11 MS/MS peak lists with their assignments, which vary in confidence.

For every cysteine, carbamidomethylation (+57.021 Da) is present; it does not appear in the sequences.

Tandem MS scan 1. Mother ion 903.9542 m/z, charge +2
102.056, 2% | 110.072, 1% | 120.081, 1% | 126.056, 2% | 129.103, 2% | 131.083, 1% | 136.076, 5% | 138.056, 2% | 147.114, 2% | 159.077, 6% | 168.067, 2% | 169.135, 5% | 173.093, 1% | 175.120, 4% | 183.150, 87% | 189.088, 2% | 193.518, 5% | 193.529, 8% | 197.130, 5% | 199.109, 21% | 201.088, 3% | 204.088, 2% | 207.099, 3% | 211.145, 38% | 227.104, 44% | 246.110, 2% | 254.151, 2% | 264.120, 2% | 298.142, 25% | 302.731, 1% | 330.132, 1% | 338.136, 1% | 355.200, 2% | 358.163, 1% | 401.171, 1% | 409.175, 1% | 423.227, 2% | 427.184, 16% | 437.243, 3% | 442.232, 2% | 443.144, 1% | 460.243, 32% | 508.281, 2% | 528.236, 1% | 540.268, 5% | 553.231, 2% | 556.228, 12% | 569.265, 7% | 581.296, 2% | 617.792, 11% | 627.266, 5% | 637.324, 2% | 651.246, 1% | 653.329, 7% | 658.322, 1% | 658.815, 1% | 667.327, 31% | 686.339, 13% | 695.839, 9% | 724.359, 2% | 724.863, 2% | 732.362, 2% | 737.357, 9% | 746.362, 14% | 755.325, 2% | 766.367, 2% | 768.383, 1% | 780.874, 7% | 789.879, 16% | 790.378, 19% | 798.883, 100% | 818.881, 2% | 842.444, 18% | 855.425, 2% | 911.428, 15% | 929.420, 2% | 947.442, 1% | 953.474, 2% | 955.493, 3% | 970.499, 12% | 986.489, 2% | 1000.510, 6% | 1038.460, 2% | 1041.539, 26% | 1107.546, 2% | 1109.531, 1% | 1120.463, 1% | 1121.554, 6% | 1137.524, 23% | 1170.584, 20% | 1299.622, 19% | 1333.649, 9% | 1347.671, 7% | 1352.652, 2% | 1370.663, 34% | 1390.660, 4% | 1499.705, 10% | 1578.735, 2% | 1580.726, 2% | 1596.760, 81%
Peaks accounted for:
102.056,E immonium
131.083,internal-GT-CO
159.077,internal-GT
169.135,internal-PV-CO
173.093,internal-EA-CO
183.150,a2
189.088,y2-H2O
197.130,internal-PV
199.109,internal-PE-CO
201.088,internal-EA
207.099,y2
211.145,b2
227.104,internal-PE
246.110,y3-H2O
254.151,internal-PVG
264.120,y3
298.142,internal-PEA
330.132,internal-EAE
355.200,internal-PVGT
401.171,internal-AEEA
423.227,internal-PEPV
427.184,internal-PEAE
437.243,b4
442.232,y5-H2O
460.243,y5
508.281,b5
556.228,internal-PEAEE
581.296,internal-PEPVGT
627.266,internal-PEAEEA
637.324,b6
686.339,y7
766.367,b7
789.879,y15-H2O 2+
790.378,y15-NH3 2+
798.883,y15 2+
842.444,y8
855.425,y16 2+
953.474,y9-NH3
970.499,y9
1041.539,y10
1170.584,y11
1299.622,y12
1347.671,b12
1352.652,y13-H2O
1370.663,y13
1499.705,y14
1596.760,y15
Suggested sequence: PIPEAEEAQRPEPVGTS
Posterior probability: 0.99
Lower-ranked matches: n/a
Elemental formula: C77H123N21O29
Backbone bonds with an ion: 13 of 16
Neutral mass: 1805.894 Da

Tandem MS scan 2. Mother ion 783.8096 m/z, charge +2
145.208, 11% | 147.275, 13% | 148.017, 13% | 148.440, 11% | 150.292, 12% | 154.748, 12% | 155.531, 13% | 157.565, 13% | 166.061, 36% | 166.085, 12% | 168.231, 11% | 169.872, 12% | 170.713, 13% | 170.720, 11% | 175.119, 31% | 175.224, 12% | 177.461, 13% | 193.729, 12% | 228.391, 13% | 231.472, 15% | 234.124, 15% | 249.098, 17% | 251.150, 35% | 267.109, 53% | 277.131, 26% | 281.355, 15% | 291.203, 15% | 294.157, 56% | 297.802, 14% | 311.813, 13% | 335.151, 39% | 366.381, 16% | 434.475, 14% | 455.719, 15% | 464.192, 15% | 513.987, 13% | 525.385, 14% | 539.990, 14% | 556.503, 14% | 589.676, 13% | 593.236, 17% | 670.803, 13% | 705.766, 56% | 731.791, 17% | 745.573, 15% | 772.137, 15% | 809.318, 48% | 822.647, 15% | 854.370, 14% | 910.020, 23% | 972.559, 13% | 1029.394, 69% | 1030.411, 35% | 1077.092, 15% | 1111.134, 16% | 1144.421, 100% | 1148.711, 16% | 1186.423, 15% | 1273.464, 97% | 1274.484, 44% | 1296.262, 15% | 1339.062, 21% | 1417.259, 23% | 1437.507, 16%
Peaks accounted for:
175.119,y1
294.157,b2
335.151,y2
464.192,y3
593.236,y4
705.766,y11 2+
1029.394,y8
1144.421,y9
1273.464,y10
Suggested sequence: [Carbamyl]-IHEDGYSEEECR
Posterior probability: 0.99
Lower-ranked matches: n/a
Elemental formula: C62H91N19O27S
Backbone bonds with an ion: 8 of 11
Neutral mass: 1565.605 Da

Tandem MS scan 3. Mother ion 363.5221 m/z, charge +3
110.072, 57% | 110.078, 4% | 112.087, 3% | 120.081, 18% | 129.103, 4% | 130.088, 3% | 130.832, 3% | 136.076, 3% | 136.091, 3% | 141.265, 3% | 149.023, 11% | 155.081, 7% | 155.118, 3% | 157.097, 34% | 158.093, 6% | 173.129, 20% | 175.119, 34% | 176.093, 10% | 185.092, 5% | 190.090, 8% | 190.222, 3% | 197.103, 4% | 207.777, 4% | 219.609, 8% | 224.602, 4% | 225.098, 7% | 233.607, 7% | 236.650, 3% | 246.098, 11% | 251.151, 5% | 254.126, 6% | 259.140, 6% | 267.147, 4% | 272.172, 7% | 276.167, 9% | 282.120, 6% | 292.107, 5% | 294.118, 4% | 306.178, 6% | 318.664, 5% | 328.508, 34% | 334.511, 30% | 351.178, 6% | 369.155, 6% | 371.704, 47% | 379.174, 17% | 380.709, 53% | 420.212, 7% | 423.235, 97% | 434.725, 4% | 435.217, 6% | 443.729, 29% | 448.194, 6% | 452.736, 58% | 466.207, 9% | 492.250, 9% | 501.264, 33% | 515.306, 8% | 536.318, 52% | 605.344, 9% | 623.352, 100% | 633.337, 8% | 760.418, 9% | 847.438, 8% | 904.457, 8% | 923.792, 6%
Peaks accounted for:
110.072,H immonium
112.087,R-NH3 immonium
120.081,F immonium
155.081,internal-PG
157.097,a2
158.093,y1-NH3
175.119,y1
185.092,b2
197.103,internal-SH-CO
224.602,b5-H2O 2+
225.098,internal-SH
233.607,b5 2+
259.140,y2-NH3
276.167,y2
282.120,internal-GSH
334.511,y9 3+
369.155,internal-GSHS
371.704,y6-H2O 2+
379.174,internal-PGSH
380.709,y6 2+
423.235,y3
443.729,y8-H2O 2+
448.194,b5-H2O
452.736,y8 2+
466.207,b5
492.250,y9-H2O 2+
501.264,y9 2+
536.318,y4
605.344,y5-H2O
623.352,y5
760.418,y6
847.438,y7
904.457,y8
Suggested sequence: SPGSHSLFTR
Posterior probability: 0.99
Lower-ranked matches: n/a
Elemental formula: C47H73N15O15
Backbone bonds with an ion: 9 of 9
Neutral mass: 1087.544 Da

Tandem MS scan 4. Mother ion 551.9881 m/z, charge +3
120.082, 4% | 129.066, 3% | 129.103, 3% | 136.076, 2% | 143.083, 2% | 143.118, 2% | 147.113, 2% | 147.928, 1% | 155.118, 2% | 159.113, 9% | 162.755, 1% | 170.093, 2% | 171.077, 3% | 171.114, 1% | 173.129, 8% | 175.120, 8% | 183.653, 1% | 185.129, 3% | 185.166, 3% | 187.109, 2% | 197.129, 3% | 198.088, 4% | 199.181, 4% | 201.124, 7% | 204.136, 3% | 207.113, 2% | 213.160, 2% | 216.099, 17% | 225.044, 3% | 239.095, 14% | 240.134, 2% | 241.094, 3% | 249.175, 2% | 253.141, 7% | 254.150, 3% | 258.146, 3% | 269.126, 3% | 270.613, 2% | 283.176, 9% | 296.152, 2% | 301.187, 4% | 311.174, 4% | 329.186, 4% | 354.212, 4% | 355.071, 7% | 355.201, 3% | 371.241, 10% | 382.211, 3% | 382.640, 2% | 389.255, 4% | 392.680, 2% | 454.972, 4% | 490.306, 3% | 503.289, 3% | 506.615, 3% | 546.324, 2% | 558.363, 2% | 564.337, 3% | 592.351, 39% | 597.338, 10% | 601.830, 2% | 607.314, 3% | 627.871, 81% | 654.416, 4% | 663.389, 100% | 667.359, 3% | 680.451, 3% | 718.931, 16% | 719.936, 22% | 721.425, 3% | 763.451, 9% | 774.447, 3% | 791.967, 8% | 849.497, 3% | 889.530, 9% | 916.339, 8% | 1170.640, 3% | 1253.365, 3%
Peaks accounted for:
120.082,F immonium
129.066,b2
143.083,internal-AA
173.129,internal-SL-CO
175.120,y1
185.129,internal-LA
197.129,internal-PV
198.088,b3-H2O
201.124,internal-SL
216.099,b3
240.134,internal-GSL-H2O
258.146,internal-GSL
301.187,a4
311.174,b4-H2O
329.186,b4
354.212,y3-NH3
371.241,y3
382.211,b5-H2O
490.306,y8 2+
592.351,y10 2+
597.338,y5
627.871,y11 2+
663.389,y12 2+
719.936,y13 2+
763.451,y14 2+
791.967,y15 2+
849.497,y7-NH3
Suggested sequence: AGSLAAGFLLRPEPVR
Posterior probability: 0.99
Lower-ranked matches: n/a
Elemental formula: C75H124N22O20
Backbone bonds with an ion: 10 of 15
Neutral mass: 1652.942 Da

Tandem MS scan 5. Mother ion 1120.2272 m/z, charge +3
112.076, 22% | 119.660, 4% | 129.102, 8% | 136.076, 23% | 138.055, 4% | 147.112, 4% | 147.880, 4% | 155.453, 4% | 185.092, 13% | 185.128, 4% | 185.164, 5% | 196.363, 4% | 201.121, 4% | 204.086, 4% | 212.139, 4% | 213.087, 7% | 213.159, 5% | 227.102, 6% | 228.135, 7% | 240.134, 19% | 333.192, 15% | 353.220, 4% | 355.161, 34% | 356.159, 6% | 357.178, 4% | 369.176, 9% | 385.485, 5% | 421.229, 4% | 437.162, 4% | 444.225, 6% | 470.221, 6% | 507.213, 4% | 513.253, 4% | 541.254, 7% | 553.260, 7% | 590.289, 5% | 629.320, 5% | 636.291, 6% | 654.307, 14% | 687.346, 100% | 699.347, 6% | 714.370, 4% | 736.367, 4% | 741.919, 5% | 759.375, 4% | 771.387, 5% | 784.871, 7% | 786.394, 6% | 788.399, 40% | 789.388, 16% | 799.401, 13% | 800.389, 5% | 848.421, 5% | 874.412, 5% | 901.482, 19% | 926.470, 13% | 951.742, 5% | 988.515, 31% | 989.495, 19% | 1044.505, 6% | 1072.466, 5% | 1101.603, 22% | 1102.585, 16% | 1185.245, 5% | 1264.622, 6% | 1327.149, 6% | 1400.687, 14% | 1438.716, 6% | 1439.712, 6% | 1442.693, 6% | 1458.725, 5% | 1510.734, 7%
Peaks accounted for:
129.102,y1-H2O
136.076,Y immonium
147.112,y1
185.092,internal-PS
201.121,internal-LS
227.102,internal-PE
240.134,b3-H2O
333.192,y2
355.161,internal-PEQ
369.176,b4-H2O
444.225,y3-NH3
470.221,b5-H2O
590.289,y4
687.346,y5
788.399,y6
799.401,b15-H2O 2+
874.412,b9
901.482,y7
988.515,y8
1044.505,b10
1101.603,y9
1438.716,y12
1439.712,y12 13C
Suggested sequence: TGVETTTPSK[Acetyl]QSNNKYAASSYLSLTPEQWK
Posterior probability: 0.55
Lower-ranked matches: TGVETTTPSKQSNNK[Acetyl]YAASSYLSLTPEQWK - 0.20; [Acetyl]-TGVETTTPSKQSNNKYAASSYLSLTPEQWK - 0.15
Neutral mass: 3357.660 Da

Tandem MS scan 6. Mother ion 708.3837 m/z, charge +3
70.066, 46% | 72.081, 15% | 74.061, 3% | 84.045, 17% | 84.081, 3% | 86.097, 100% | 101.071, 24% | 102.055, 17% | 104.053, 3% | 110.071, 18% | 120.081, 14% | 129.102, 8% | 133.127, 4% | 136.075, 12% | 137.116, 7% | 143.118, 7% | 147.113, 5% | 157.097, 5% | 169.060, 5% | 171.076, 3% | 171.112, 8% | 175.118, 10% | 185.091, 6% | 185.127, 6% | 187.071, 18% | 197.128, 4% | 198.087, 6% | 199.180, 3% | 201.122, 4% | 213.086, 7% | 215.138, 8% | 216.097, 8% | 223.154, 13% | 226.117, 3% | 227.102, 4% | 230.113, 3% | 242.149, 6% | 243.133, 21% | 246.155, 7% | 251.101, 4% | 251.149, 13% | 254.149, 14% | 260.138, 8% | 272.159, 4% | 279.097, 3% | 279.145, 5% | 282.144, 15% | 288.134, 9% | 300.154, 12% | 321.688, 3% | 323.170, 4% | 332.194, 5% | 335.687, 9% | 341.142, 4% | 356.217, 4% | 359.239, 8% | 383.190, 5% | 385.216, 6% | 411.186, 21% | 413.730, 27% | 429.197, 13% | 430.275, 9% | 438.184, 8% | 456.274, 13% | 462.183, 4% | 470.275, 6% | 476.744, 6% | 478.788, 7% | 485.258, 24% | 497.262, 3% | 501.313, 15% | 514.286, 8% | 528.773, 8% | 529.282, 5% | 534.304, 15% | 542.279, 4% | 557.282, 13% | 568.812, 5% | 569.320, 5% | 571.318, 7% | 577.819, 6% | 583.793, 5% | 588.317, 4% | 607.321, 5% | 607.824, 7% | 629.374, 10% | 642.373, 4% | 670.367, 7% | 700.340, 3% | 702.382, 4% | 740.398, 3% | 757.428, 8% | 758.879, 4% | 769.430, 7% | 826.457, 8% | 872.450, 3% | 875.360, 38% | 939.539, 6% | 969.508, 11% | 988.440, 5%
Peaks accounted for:
70.066,P immonium
72.081,V immonium
84.045,Q-NH3 immonium
86.097,L/I immonium
101.071,Q immonium
110.071,H immonium
129.102,internal-VG-CO
143.118,internal-GI-CO
157.097,internal-VG
171.112,internal-GI
175.118,y1
185.091,internal-SP
185.127,internal-AL
198.087,internal-QS-H2O
213.086,internal-PD
216.097,internal-QS
223.154,internal-HI-CO
226.117,internal-PQ
242.149,internal-IQ
246.155,y2
251.149,internal-HI
279.145,b5 2+
323.170,b3
335.687,b6 2+
341.142,internal-PDQ
359.239,y3
385.216,b7 2+
413.730,b8 2+
430.275,y4
470.275,b9 2+
476.744,y9-NH3 2+
485.258,y9 2+
501.313,y5
528.773,y10 2+
534.304,b10 2+
557.282,b5
568.812,b11-H2O 2+
577.819,b11 2+
583.793,y11-H2O 2+
629.374,y6
642.373,a6
670.367,b6
702.382,prec-H2O 3+
740.398,y7-NH3
757.428,y7
769.430,b7
826.457,b8
872.450,y8
939.539,b9
969.508,y9
Suggested sequence: PPQPHIVGIQSPDQQAALAR
Posterior probability: 0.99
Lower-ranked matches: n/a
Elemental formula: C93H151N29O28
Backbone bonds with an ion: 16 of 19
Neutral mass: 2122.129 Da

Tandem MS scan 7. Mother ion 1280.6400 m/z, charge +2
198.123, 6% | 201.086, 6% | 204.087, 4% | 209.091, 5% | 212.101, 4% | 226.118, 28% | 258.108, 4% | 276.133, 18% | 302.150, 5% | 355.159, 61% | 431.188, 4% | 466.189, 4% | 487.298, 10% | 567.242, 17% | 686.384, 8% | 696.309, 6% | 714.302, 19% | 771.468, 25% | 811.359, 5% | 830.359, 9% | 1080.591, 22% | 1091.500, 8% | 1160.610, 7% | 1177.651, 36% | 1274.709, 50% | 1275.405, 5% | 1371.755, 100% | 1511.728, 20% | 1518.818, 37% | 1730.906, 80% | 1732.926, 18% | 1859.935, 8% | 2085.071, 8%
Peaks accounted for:
198.123,internal-QP-CO
201.086,b2
226.118,internal-QP
258.108,internal-QE
276.133,internal-FQ
355.159,internal-PQE
567.242,internal-PQEPD
686.384,y12 2+
714.302,internal-PQEPDF
771.468,y6
830.359,b7
1080.591,y9
1160.610,y10-NH3
1177.651,y10
1274.709,y11
1371.755,y12
1518.818,y13
1730.906,y15
1859.935,y16
2085.071,y18
Suggested sequence: EAFQPQEPDFPPPPPDLEQLRL
Posterior probability: 0.90
Lower-ranked matches: n/a
Elemental formula: C118H174N28O36
Backbone bonds with an ion: 10 of 21
Neutral mass: 2559.265 Da

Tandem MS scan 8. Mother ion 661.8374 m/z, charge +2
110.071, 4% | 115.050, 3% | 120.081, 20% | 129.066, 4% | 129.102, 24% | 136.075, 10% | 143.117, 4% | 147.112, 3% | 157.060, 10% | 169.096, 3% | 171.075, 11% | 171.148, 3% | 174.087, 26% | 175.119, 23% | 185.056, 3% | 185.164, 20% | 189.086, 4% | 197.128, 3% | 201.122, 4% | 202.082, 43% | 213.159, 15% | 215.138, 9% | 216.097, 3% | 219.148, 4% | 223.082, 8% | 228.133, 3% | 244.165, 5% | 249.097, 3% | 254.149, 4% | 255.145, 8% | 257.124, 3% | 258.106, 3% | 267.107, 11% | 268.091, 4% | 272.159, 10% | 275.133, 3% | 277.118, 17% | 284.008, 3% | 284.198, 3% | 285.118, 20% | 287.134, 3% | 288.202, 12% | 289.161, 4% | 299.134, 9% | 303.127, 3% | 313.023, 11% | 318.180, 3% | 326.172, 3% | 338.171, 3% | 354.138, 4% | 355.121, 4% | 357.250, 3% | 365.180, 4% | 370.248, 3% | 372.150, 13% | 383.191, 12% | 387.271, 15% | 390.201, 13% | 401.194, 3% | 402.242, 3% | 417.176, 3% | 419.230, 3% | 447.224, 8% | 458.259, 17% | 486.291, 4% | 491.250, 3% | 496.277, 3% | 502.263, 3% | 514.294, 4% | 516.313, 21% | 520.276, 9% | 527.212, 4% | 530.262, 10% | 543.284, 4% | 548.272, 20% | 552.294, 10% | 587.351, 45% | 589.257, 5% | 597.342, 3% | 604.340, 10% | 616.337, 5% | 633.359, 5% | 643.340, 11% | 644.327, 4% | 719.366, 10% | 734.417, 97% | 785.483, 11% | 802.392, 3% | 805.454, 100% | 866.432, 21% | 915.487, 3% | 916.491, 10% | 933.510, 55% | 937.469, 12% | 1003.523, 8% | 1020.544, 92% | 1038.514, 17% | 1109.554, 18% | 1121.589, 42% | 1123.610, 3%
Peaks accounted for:
120.081,F immonium
171.075,internal-ST-H2O
174.087,a2
175.119,y1
185.056,b2-NH3
185.164,internal-VL-CO
189.086,internal-ST
202.082,b2
213.159,internal-VL
216.097,internal-SQ
275.133,a3
285.118,b3-H2O
287.134,internal-SQA
288.202,y2
303.127,b3
370.248,y3-NH3
372.150,b4-H2O
387.271,y3
447.224,internal-FAEV
458.259,y8-H2O 2+
502.263,y9-NH3 2+
516.313,y4
552.294,y10-H2O 2+
587.351,y5
589.257,b6
734.417,y6
805.454,y7
916.491,y8-NH3
933.510,y8
1003.523,y9-NH3
1020.544,y9
1121.589,y10
Suggested sequence: NSTSQAFAEVLR
Posterior probability: 0.99
Lower-ranked matches: n/a
Elemental formula: C56H91N17O20
Backbone bonds with an ion: 10 of 11
Neutral mass: 1321.660 Da

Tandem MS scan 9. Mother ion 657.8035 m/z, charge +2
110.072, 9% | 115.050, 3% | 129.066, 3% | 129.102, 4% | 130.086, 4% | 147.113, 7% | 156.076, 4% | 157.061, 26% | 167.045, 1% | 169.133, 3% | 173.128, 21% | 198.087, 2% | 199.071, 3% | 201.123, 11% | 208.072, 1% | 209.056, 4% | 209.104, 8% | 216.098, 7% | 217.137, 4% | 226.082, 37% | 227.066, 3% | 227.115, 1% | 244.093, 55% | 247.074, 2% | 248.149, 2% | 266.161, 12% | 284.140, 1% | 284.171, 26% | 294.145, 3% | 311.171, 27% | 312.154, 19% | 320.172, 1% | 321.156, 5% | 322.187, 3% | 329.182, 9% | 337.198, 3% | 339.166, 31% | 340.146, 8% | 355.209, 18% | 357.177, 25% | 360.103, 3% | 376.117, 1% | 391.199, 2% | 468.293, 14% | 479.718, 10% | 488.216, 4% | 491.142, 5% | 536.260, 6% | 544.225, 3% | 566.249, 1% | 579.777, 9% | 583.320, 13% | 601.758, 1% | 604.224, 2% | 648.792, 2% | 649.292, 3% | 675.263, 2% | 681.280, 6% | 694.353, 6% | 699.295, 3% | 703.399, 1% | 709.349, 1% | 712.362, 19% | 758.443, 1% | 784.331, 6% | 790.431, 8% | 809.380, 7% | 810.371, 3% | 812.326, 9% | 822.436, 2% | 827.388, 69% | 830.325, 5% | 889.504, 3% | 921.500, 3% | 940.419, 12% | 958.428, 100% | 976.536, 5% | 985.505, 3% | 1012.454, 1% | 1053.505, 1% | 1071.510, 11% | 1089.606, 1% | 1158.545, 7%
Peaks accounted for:
110.072,H immonium
129.066,a1
129.102,y1-H2O
130.086,y1-NH3
147.113,y1
157.061,b1
173.128,internal-SL-CO
201.123,internal-SL
209.104,internal-AH
216.098,a2
226.082,b2-H2O
227.066,b2-NH3
244.093,b2
247.074,internal-MD
266.161,y2-H2O
284.171,y2
322.187,internal-IAH
329.182,a3
337.198,y3-H2O
339.166,b3-H2O
355.209,y3
357.177,b3
360.103,internal-DED
376.117,internal-MDE
468.293,y4
479.718,y8 2+
488.216,b4
491.142,internal-MDED
536.260,y9 2+
579.777,y10 2+
583.320,y5
648.792,prec-H2O 2+
649.292,prec-NH3 2+
694.353,y6-H2O
712.362,y6
809.380,y7-H2O
827.388,y7
940.419,y8-H2O
958.428,y8
1053.505,y9-H2O
1071.510,y9
1158.545,y10
Suggested sequence: [Acetyl]-NSLMDEDIAHK
Posterior probability: 0.99
Lower-ranked matches: n/a
Elemental formula: C54H87N15O21S
Backbone bonds with an ion: 10 of 10
Neutral mass: 1313.592 Da

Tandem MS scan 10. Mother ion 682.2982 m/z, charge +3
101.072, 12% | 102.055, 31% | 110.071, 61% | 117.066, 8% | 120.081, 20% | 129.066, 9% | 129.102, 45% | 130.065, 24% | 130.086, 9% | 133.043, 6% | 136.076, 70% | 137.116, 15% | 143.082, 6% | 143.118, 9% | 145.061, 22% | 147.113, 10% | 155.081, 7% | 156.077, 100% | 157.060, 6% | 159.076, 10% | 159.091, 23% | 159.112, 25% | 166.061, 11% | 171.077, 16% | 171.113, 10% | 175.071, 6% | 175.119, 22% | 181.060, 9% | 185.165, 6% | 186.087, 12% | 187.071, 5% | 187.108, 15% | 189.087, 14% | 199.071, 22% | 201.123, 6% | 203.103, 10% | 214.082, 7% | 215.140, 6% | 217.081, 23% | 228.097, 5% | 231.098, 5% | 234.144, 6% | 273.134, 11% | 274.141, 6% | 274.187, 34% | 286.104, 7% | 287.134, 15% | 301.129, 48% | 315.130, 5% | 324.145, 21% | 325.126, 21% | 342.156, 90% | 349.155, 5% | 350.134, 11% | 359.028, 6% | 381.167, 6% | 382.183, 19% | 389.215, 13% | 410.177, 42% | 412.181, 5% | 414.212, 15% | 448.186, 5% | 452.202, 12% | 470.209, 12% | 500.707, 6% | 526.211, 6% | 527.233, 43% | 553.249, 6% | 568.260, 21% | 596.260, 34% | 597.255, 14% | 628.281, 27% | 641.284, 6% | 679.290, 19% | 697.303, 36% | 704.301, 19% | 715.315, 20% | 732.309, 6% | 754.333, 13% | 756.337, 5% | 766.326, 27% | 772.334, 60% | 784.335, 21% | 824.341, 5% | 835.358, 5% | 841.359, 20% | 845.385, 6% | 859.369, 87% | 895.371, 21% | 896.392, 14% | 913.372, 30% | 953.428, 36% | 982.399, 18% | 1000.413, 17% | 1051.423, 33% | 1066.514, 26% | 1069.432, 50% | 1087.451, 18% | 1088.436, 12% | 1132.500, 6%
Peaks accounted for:
101.072,Q immonium
102.055,E immonium
110.071,H immonium
117.066,a2
129.066,internal-AG
145.061,b2
156.077,y1
157.060,internal-SS-H2O
159.076,internal-SA
159.091,W immonium
159.112,internal-SV-CO
171.077,internal-TS-H2O
175.071,internal-SS
186.087,internal-GQ
187.108,internal-SV
189.087,internal-TS
199.071,internal-SE-H2O
217.081,internal-SE
274.141,internal-SSV
287.134,internal-TGQ
324.145,y2-H2O
342.156,y2
349.155,b7 2+
381.167,internal-GHW
382.183,a5
410.177,b5
448.186,b9-H2O 2+
452.202,y3-H2O
470.209,y3
500.707,b10 2+
527.233,y4
568.260,a6
596.260,b6
628.281,y5
679.290,b7-H2O
697.303,b7
715.315,y6
754.333,y7-H2O
756.337,a8
766.326,b8-H2O
772.334,y7
784.335,b8
841.359,y8-H2O
859.369,y8
895.371,b9-H2O
913.372,b9
982.399,b10-H2O
1000.413,b10
1069.432,b11-H2O
1087.451,b11
1132.500,y11
Suggested sequence: GSAGHWTSESSVSGSTGQWH
Posterior probability: 0.99
Lower-ranked matches: n/a
Elemental formula: C86H121N27O32
Backbone bonds with an ion: 16 of 19
Neutral mass: 2043.873 Da

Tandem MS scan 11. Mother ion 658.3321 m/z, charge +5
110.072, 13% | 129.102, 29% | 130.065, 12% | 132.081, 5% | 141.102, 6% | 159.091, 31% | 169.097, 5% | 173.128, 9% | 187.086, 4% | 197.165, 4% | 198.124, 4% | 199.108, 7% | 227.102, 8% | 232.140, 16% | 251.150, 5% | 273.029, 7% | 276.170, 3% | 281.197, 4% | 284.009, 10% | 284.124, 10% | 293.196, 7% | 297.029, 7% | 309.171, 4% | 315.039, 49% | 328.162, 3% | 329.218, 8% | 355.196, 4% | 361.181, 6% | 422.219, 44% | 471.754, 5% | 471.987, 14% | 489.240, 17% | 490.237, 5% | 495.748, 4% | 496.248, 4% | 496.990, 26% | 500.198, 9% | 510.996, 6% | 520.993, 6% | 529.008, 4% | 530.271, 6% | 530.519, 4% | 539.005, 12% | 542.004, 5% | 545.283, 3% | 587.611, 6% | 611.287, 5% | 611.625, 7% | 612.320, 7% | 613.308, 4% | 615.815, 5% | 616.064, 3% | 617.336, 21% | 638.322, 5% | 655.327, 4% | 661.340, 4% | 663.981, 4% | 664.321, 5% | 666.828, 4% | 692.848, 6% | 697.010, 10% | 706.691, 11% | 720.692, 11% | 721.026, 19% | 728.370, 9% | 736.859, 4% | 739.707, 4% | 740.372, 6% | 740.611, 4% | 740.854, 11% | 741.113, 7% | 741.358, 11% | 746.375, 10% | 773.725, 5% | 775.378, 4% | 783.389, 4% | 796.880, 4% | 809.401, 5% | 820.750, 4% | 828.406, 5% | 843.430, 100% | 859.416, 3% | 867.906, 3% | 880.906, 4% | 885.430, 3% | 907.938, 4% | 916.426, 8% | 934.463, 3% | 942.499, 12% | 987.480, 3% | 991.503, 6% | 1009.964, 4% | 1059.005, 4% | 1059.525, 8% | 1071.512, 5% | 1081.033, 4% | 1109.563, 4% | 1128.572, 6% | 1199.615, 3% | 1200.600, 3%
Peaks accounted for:
110.072,H immonium
141.102,internal-PA-CO
159.091,W immonium
169.097,internal-PA
198.124,b2-H2O
199.108,b2-NH3
227.102,internal-PE
232.140,y2
251.150,internal-HL
284.124,internal-PAD
309.171,y5 2+
328.162,internal-AGQA
329.218,b3
355.196,internal-PEK
361.181,y3
422.219,y7 2+
471.754,y8 2+
489.240,y4
500.198,internal-PADTD
617.336,y5
655.327,y11-H2O 2+
692.848,y12 2+
697.010,b19 3+
706.691,y18 3+
720.692,b20 3+
721.026,b20 3+ 13C
728.370,y13 2+
739.707,y19 3+
746.375,y6
820.750,y21 3+
828.406,b8
843.430,y7
885.430,b9
907.938,b16-H2O 2+
934.463,y16 2+
942.499,y8
1059.525,y18 2+
1071.512,b10
1128.572,y9
1199.615,y10
Suggested sequence: KSLPADTDGWVHLQFHAGQAWVPEKQEGR
Posterior probability: 0.99
Lower-ranked matches: n/a
Elemental formula: C148H219N43O43
Backbone bonds with an ion: 17 of 28
Neutral mass: 3286.624 Da

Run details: Species: Homo sapiens. Fragmentation: HCD.